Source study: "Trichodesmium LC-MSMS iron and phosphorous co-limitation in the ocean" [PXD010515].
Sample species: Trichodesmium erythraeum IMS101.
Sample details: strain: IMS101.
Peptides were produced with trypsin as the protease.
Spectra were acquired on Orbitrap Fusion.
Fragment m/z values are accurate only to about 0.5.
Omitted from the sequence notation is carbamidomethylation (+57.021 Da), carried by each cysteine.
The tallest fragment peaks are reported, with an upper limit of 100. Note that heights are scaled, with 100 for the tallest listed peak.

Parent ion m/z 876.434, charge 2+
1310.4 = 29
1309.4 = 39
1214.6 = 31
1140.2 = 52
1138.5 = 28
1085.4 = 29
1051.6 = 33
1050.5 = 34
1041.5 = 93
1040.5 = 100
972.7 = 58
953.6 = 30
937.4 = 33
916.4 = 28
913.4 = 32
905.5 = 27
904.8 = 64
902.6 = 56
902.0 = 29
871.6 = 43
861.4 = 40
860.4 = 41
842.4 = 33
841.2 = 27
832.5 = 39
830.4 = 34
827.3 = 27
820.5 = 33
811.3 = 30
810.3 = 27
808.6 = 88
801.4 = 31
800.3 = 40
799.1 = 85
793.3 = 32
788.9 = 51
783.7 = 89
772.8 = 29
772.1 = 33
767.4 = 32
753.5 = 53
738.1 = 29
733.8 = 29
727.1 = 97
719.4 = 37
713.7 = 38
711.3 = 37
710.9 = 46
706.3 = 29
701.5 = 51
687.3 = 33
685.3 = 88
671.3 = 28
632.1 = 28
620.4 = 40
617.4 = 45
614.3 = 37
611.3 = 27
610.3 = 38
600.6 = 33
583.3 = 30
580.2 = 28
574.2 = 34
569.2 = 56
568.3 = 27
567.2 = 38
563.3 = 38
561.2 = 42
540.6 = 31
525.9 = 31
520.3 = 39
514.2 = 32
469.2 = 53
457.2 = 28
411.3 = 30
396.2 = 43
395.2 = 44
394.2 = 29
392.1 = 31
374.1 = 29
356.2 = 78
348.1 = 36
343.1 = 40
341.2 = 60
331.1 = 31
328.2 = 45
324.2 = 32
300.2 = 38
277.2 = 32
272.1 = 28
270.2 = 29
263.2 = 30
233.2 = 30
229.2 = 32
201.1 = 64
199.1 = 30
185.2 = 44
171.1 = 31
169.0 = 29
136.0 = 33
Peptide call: AIDIDSSHIDAYIYR (99%)
Modified residues: none; Molecular formula: C78H118N20O26; Calculated monoisotopic mass: 1750.8526 Da; Matched intensity: 15%; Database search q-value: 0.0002; Protein match: 1-deoxy-D-xylulose 5-phosphate reductoisomerase (dxr, Q119E5); Neutral mass: 1750.853 Da; Residues whose order the peaks leave open: I4-S7, I9-D10, Y12-R15
Assigned peaks:
mz,ion
614.3,y4
685.3,y5
913.4,y7
457.2,y7^2
1050.5,y8
525.9,y8^2
727.1,y12^2
841.2,y14^2
185.2,b2
300.2,b3
1138.5,b11
395.2,b4-18
272.1,a3
136.0,imm(Y)